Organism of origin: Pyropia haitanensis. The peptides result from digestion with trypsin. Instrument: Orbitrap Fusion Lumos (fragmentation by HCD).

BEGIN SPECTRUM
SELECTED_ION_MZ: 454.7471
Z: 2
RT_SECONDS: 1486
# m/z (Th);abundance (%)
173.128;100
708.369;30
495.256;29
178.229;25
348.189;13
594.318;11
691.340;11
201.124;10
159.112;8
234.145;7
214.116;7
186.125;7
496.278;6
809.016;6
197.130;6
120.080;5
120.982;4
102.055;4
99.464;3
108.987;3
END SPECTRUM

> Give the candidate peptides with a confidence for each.
SLNVFNSK
Conf.: 99%

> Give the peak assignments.
120.080 is imm F | 173.128 is a2+ | 201.124 is b2+ | 234.145 is y2+ | 348.189 is y3+ | 495.256 is y4+ | 691.340 is y6-NH3+ | 708.369 is y6+